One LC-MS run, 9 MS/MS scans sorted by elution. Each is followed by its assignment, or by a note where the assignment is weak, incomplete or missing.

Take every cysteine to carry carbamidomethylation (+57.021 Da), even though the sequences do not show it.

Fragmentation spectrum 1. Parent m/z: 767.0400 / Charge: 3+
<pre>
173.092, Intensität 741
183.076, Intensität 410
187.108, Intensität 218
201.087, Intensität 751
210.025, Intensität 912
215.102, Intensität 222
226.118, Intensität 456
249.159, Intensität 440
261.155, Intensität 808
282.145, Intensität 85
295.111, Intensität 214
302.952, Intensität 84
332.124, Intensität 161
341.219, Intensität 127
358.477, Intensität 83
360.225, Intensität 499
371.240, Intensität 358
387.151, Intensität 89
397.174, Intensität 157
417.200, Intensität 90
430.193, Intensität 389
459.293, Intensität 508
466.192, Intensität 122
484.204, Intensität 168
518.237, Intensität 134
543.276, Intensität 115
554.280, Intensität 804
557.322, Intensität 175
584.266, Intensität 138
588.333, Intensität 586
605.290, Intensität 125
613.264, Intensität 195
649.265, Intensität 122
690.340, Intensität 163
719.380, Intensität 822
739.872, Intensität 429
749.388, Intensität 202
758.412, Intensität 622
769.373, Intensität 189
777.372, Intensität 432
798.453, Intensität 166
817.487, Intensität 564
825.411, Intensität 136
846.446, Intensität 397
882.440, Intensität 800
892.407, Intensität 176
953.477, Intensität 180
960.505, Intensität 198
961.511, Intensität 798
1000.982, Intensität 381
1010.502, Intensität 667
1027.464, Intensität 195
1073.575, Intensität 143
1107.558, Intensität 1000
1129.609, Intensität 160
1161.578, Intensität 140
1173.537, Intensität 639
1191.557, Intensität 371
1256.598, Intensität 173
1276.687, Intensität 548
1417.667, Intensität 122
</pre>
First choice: EAVDSFIKADDPGAYMEVVNK at M+1 (99%)
Formula: C101H156N24O35S; Source protein: Probable clathrin heavy chain 1 (chc-1, P34574)
What each peak is: {"a2": 173.092, "b2-H2O": 183.076, "internal-VD-CO": 187.108, "b2": 201.087, "internal-VD": 215.102, "internal-PGA": 226.118, "y2": 261.155, "b3-H2O": 282.145, "internal-YM": 295.111, "y3": 360.225, "b4-H2O": 397.174, "internal-KADD": 430.193, "y4": 459.293, "b5-H2O": 484.204, "y10++": 554.280, "y5": 588.333, "internal-PGAYME": 649.265, "y6": 719.380, "y15++": 825.411, "y7": 882.440, "y8": 953.477, "b9": 961.511, "y9": 1010.502, "y10": 1107.558, "b11-H2O": 1173.537, "b11": 1191.557}

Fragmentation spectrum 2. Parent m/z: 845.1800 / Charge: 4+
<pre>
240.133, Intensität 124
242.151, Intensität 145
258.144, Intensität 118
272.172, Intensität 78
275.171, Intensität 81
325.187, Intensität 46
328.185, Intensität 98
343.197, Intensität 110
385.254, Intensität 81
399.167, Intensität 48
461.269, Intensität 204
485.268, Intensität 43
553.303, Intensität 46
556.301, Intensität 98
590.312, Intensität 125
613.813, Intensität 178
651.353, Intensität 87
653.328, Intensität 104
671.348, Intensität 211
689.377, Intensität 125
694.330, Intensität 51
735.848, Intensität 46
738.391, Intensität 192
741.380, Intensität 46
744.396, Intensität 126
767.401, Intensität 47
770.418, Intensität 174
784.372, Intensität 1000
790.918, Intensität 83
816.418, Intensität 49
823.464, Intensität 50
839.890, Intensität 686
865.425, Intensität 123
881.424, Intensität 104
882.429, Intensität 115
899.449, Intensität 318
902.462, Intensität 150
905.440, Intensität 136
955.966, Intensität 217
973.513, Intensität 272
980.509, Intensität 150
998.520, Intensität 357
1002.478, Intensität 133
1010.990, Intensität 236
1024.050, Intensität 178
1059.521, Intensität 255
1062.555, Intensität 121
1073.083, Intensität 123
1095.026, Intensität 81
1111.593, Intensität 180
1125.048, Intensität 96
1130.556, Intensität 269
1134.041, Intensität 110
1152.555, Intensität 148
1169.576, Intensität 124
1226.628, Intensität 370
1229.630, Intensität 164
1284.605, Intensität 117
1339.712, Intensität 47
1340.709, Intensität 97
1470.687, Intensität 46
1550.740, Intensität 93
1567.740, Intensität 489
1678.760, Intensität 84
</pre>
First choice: EKLNADVEVIDLQTIQ[Deamidated]PWDEDHVVESVQK (85%) or EKLNADVEVIDLQTIQPWDEDHVVESVQK at M+1 (5%)
Formula: C148H233N37O53; Precursor error: +6.9 ppm; Source protein: 2-oxoisovalerate dehydrogenase subunit beta, mitochondrial (bckd-1b, Q93619)
What each peak is under the best match: {"b2-H2O": 240.133, "internal-LQ": 242.151, "b2": 258.144, "y2": 275.171, "internal-LQT-H2O": 325.187, "internal-VEV": 328.185, "internal-LQT": 343.197, "internal-PWD": 399.167, "y4": 461.269, "b4": 485.268, "b5": 556.301, "y5": 590.312, "b11++": 613.813, "b6-H2O": 653.328, "b6": 671.348, "y6": 689.377, "y12++": 735.848, "b7": 770.418, "y13++": 784.372, "y14-H2O++": 839.890, "b8-H2O": 881.424, "b8-NH3": 882.429, "b8": 899.449, "y15++": 905.440, "y16++": 955.966, "b9-H2O": 980.509, "b9": 998.520, "y17-H2O++": 1010.990, "b10": 1111.593, "y19-H2O++": 1125.048, "y19++": 1134.041, "y10-NH3": 1152.555, "y10": 1169.576, "b11": 1226.628, "y11": 1284.605, "b12": 1339.712, "y12": 1470.687, "y13-NH3": 1550.740, "y13": 1567.740, "y14-H2O": 1678.760}

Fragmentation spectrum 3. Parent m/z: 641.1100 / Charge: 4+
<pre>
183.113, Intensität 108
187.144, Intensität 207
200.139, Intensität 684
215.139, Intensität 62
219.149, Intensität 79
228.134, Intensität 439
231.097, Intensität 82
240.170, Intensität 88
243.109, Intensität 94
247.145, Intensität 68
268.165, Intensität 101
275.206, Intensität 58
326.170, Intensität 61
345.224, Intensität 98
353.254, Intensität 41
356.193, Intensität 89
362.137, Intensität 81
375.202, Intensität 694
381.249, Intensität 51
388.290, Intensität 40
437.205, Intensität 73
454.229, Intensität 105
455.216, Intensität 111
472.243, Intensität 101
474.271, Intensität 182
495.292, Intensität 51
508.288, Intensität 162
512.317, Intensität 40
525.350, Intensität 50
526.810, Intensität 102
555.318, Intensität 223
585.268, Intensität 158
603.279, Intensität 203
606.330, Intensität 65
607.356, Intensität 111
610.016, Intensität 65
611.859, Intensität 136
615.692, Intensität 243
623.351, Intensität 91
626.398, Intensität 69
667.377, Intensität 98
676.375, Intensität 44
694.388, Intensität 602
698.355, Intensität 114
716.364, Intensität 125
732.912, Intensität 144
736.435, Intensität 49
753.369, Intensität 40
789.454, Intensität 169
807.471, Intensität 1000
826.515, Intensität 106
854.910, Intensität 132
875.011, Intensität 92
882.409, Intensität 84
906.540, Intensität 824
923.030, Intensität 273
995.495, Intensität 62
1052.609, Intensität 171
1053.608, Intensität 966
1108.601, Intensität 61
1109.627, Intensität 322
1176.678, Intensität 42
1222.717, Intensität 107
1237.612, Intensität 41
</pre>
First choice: QITEMLPGILNQLGPESLTHLKK at M+1 (99%)
Formula: C114H194N30O34S; Source protein: Transcription factor BTF3 homolog (icd-1, Q18885)
What each peak is: {"internal-LPG": 268.165, "y2": 275.206, "b3-NH3": 326.170, "internal-LNQ": 356.193, "internal-TEM": 362.137, "internal-LPGI": 381.249, "y3": 388.290, "b4-H2O": 454.229, "b4-NH3": 455.216, "b4": 472.243, "internal-PGILN": 495.292, "y4": 525.350, "y9++": 526.810, "y10++": 555.318, "b5-H2O": 585.268, "b5": 603.279, "y11++": 611.859, "y17+++": 615.692, "internal-PGILNQ": 623.351, "y5": 626.398, "y12-NH3++": 667.377, "b6-H2O": 698.355, "b6": 716.364, "y13++": 732.912, "y14++": 789.454, "y7": 826.515, "y17++": 923.030, "y9": 1052.609, "y9 isotope": 1053.608, "y10": 1109.627, "y11": 1222.717}

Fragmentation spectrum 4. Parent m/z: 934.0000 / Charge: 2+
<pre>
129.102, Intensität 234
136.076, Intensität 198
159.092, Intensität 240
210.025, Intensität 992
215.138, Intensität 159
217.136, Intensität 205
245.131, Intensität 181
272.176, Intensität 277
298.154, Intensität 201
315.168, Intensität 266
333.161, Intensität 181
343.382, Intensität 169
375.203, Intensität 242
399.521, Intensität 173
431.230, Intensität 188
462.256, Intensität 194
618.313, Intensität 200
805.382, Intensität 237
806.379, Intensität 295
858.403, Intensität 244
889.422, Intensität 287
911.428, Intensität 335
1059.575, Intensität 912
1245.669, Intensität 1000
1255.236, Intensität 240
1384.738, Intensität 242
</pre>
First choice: TATFSISVLQSLDTQVR at M+1 (60%)
What each peak is: {"y5": 618.313, "y9": 1059.575, "y11": 1245.669}

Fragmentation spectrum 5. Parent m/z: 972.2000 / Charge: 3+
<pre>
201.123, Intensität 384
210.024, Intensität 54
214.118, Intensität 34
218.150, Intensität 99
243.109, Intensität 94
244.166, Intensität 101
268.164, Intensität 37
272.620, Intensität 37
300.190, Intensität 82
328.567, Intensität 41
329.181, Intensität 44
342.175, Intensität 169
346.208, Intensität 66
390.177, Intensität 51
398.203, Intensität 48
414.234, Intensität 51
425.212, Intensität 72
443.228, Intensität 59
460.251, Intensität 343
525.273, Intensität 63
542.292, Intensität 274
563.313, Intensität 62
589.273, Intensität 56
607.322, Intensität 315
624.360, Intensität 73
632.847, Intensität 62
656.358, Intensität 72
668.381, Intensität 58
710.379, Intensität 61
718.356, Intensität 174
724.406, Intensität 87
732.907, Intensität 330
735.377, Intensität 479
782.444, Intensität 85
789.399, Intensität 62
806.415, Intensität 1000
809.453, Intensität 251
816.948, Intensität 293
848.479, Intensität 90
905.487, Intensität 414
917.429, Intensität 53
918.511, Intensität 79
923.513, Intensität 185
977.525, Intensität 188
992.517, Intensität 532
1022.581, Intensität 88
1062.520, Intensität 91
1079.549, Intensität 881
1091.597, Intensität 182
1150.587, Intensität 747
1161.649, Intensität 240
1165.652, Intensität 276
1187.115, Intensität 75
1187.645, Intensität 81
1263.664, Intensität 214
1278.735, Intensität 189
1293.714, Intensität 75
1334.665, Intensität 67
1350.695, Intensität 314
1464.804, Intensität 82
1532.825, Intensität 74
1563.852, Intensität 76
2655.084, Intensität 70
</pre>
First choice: TVVNQPAVKEVLGEVSLASSVAQFNQAK at M+1 (99%)
Formula: C128H213N35O42; Source protein: Probable elongation factor 1-gamma (eef-1G, P54412)
What each peak is: {"b2": 201.123, "internal-VN": 214.118, "y2": 218.150, "internal-NQ": 243.109, "internal-PAV": 268.164, "b3": 300.190, "y3-NH3": 329.181, "internal-VNQ": 342.175, "y3": 346.208, "internal-QFN": 390.177, "b4": 414.234, "y4-NH3": 443.228, "y4": 460.251, "b5-NH3": 525.273, "b5": 542.292, "y5": 607.322, "b13++": 668.381, "b7": 710.379, "y6-NH3": 718.356, "b14++": 732.907, "y6": 735.377, "b15++": 782.444, "y7-NH3": 789.399, "y7": 806.415, "b8": 809.453, "b16-H2O++": 816.948, "y8": 905.487, "y9": 992.517, "y10-NH3": 1062.520, "y10": 1079.549, "y11": 1150.587, "b11": 1165.652, "y12": 1263.664, "b12": 1278.735, "y13": 1350.695, "b14": 1464.804, "b15": 1563.852}

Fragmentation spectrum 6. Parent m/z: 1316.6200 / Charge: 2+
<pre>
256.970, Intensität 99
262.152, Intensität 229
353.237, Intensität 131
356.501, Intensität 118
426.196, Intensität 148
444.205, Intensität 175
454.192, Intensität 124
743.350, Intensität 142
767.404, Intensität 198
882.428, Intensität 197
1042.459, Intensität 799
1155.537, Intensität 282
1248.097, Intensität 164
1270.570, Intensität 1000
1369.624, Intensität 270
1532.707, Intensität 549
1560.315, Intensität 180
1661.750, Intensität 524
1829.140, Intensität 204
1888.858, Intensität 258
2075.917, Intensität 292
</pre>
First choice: ISAEGVGEVQEYVDICDYATGLSR at M+1 (85%)
Formula: C112H175N29O42S; Source protein: Putative aldehyde dehydrogenase family 7 member A1 homolog (alh-9, P46562)
What each peak is: {"y2": 262.152, "b8": 743.350, "y7": 767.404, "y8": 882.428, "y9": 1042.459, "y10": 1155.537, "y11": 1270.570, "y12": 1369.624, "y13": 1532.707, "y14": 1661.750, "y16": 1888.858}

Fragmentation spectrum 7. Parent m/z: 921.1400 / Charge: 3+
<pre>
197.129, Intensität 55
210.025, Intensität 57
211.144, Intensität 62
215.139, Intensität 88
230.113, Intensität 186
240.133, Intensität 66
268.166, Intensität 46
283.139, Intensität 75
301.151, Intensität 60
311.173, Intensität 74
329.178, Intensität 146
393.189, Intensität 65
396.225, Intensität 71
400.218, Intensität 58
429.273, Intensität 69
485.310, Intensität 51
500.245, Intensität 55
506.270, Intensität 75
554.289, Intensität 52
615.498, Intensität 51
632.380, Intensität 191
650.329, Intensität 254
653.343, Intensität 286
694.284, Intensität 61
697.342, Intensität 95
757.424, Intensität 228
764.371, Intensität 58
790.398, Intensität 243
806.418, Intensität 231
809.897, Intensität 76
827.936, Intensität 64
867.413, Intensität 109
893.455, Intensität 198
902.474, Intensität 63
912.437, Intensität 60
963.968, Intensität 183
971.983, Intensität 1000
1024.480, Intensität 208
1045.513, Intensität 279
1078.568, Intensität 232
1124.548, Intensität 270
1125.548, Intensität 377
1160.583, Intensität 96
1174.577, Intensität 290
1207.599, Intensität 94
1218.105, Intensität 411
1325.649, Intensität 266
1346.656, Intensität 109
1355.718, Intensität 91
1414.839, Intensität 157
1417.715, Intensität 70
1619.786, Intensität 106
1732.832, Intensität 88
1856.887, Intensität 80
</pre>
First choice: IATQVSAFPLNGGSAWEQLHFLMSR at M+1 (98%)
Formula: C125H190N34O35S; Source protein: Dynein heavy chain, cytoplasmic (dhc-1, Q19020)
What each peak is: {"b3-H2O": 268.166, "internal-ATQ-H2O": 283.139, "internal-ATQ": 301.151, "internal-TQV-H2O": 311.173, "internal-TQV": 329.178, "y3": 393.189, "b4-H2O": 396.225, "internal-ATQV": 400.218, "y4": 506.270, "y5": 653.343, "y6": 790.398, "y14++": 809.897, "y17++": 971.983, "y18++": 1045.513, "y20++": 1124.548, "y9": 1160.583, "y10": 1346.656, "y11": 1417.715, "y15": 1732.832}

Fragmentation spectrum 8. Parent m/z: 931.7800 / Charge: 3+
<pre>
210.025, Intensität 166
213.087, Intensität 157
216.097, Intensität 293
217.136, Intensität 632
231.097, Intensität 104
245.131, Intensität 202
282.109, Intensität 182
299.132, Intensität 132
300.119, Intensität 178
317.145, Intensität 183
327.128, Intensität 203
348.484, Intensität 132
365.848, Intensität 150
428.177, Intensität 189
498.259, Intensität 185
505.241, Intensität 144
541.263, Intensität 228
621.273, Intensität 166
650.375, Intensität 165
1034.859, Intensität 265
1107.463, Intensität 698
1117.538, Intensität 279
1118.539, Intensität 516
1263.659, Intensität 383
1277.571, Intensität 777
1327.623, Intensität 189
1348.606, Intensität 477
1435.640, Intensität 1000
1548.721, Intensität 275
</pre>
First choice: ETSQLSGLADELISAGIMDAYEWHR at M+1 (90%)
Formula: C121H186N32O42S; Source protein: GYF domain-containing protein (teg-1, Q9NAH3)
What each peak is: {"b2-H2O": 213.087, "internal-SQ": 216.097, "internal-IM-CO": 217.136, "b2": 231.097, "internal-IM": 245.131, "internal-TSQ-H2O": 299.132, "b3-H2O": 300.119, "internal-TSQ": 317.145, "b4-H2O": 428.177, "y3": 498.259, "b5-H2O": 541.263, "y8": 1107.463, "y20++": 1117.538, "y10": 1277.571, "y11": 1348.606, "y12": 1435.640, "y13": 1548.721}

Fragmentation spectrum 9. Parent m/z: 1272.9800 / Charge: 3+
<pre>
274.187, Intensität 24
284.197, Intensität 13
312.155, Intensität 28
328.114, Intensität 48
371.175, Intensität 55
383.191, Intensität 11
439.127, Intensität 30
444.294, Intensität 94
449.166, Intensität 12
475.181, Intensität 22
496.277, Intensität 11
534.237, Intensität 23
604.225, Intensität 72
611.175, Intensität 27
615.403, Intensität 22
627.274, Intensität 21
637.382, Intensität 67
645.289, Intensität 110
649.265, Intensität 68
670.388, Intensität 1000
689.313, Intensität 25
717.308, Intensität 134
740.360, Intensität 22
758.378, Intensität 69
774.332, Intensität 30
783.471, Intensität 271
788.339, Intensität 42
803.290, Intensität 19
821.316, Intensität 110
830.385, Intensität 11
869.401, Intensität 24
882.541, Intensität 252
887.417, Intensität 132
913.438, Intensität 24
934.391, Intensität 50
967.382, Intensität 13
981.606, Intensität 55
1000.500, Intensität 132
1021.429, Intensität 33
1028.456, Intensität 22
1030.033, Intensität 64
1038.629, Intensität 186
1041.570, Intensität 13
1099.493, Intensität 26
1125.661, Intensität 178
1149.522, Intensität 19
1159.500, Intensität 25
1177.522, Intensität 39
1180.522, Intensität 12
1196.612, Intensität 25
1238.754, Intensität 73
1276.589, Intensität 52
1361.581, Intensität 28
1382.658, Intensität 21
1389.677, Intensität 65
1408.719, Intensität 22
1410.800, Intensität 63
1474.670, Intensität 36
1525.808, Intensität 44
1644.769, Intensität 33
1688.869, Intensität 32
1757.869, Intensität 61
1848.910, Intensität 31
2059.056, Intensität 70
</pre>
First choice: AVIPDDFELPVDAFDIPICYDGDLSGVVIPEGLVR at M+1 (99%)
Formula: C174H267N39O55S; Source protein: Hypoxanthine phosphoribosyltransferase (hprt-1, Q9NF11)
What each peak is: {"y2": 274.187, "b3": 284.197, "internal-PVD": 312.155, "internal-PDD": 328.114, "internal-PIC": 371.175, "internal-PVDA": 383.191, "internal-CYD": 439.127, "y4": 444.294, "internal-DAFD": 449.166, "internal-PDDF": 475.181, "b5": 496.277, "internal-PICY": 534.237, "internal-PDDFE": 604.225, "internal-PVDAFD": 645.289, "internal-PICYD": 649.265, "y6": 670.388, "internal-PDDFEL": 717.308, "b7-H2O": 740.360, "b7": 758.378, "y7": 783.471, "b8-H2O": 869.401, "y8": 882.541, "b8": 887.417, "y9": 981.606, "b9": 1000.500, "y19++": 1030.033, "y10": 1038.629, "y11": 1125.661, "b11": 1196.612, "y12": 1238.754, "b13": 1382.658, "y26++": 1408.719, "y14": 1410.800, "y15": 1525.808, "b15": 1644.769, "y16": 1688.869, "b16": 1757.869, "y17": 1848.910, "y19": 2059.056}

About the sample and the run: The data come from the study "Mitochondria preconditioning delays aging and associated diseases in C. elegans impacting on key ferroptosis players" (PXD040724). Taxonomy: Caenorhabditis elegans. Recorded for this sample: material: whole worms; extract: tryptic digest of worm lysate. Proteins were digested with trypsin. These spectra were measured on Q Exactive.